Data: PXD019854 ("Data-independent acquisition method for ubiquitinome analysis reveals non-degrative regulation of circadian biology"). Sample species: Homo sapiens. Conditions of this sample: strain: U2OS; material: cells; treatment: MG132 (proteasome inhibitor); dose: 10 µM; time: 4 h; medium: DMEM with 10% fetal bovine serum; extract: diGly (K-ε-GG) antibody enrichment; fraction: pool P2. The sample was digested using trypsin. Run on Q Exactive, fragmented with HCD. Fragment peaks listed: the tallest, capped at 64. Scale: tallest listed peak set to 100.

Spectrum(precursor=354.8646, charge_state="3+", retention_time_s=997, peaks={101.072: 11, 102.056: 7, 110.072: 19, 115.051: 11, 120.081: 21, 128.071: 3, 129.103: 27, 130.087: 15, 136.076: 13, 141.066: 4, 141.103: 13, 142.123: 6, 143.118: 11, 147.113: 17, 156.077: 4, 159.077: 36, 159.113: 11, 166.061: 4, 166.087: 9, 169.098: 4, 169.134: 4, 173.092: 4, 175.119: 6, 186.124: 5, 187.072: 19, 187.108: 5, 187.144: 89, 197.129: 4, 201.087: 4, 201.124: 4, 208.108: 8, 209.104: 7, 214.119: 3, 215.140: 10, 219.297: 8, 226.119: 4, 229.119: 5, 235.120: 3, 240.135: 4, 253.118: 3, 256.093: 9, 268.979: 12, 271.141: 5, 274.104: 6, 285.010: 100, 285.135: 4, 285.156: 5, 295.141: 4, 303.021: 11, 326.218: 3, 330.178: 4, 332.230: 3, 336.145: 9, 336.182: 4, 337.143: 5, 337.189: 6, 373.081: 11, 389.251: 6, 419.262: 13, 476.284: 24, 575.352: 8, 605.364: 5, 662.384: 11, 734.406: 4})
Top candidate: TIDASVSK(gg)K - very strong, 99%
Modifications: a diglycine remnant of ubiquitin on K8
Monoisotopic mass: 1061.5717 Da
Explained intensity: 31%
Cleavages seen: 6 of 8
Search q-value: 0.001
Protein: Activating transcription factor 7-interacting protein 1 (ATF7IP, Q6VMQ6)
Protein positions: 939-947
Protein's organism: Homo sapiens
Stretches of unproven order: T1-I2, D3-A4
Matched peaks: y1-18 at 129.103, y1-17 at 130.087, y1 at 147.113, a2 at 187.144, b2-18 at 197.129, b2 at 215.140, int DAS-18 at 256.093, int DAS at 274.104, y2 at 389.251, y3 at 476.284, y4 at 575.352, y5 at 662.384